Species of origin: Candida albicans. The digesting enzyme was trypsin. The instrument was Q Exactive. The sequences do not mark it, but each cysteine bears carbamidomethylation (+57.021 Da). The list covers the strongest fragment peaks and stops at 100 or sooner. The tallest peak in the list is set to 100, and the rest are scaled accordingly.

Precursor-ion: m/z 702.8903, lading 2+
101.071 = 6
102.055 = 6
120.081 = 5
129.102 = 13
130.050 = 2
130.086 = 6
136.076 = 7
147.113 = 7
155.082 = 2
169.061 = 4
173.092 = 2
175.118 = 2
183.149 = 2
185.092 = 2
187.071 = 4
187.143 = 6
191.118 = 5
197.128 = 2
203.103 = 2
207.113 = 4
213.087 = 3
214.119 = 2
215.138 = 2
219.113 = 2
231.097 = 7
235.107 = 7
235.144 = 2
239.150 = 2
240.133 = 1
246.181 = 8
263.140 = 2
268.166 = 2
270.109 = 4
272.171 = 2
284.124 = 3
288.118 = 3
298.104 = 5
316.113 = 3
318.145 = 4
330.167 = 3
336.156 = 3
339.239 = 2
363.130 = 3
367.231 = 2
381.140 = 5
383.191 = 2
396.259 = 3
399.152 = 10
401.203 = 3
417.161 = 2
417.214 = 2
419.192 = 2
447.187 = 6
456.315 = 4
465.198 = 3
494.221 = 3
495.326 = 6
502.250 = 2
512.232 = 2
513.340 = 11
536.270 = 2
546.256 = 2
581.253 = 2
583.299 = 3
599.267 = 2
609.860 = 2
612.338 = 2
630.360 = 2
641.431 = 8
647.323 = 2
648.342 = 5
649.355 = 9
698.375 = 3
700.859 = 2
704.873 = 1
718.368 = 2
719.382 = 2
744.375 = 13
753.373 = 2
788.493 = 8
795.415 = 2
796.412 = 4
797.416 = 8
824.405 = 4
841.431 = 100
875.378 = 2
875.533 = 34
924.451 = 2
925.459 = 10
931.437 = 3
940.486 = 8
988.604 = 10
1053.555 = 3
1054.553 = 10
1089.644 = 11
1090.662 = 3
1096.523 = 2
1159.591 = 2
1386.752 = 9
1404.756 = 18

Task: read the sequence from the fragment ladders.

The 2+ precursor at m/z 702.8903 corresponds to a neutral mass of 1403.766 Da.

From a start of water plus a proton (19.018), the y ions read from the C-terminal end:
y1 147.113: +128.095 = K
y2 246.181: +99.068 = V
y4 456.315: +210.134 = maybe L/I + P; order not shown
y5 513.340: +57.025 = G
y6 641.431: +128.091 = K
y7 788.493: +147.062 = F
y8 875.533: +87.040 = S
y9 988.604: +113.071 = L/I
Going from the last y ion to the whole peptide (MH+): 416.17 = a gap, not read here

Reading from the N-terminal end, the b series starts at a proton (1.007):
b? 187.071: +186.064 = maybe W, or A + D, or E + G; order not shown
b? 316.113: +129.042 = E
b? 417.161: +101.048 = T
b? 1159.591: +742.430 = a gap, not read here
From: last b ion; to: whole peptide (MH+ - H2O); difference: 227.17 = maybe K + V; order not shown

These singly charged ions give only part of the sequence: {186.064}ETLSFKG{210.134}VK. I and L are not distinguished.

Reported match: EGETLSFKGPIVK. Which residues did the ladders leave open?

Gap 186.064 -> EG (186.064)
Gap 210.134 -> PI (210.137)
Its calculated mass is 1403.766 Da, and the precursor gives 1403.766.

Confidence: confident
Annotated peaks:
102.055	a1
120.081	immonium F
129.102	y1-18
130.086	y1-17
147.113	y1
169.061	b2-18
187.071	b2
246.181	y2
268.166	int GPI
288.118	a3
298.104	b3-18
316.113	b3
367.231	int GPIV
396.259	int KGPI
399.152	b4-18
401.203	int GETL
417.161	b4
456.315	y4
512.232	b5-18
513.340	y5
599.267	b6-18
609.860	y11(2+)
641.431	y6
788.493	y7
875.533	y8
931.437	b9-18
988.604	y9
1159.591	b11
Probable co-eluting peptide: YATEVPPNFNPR (2+), giving y1 175.118, b2 235.107, y2 272.171, b3 336.156, b4 465.198, y5 647.323, y6 744.375, y7 841.431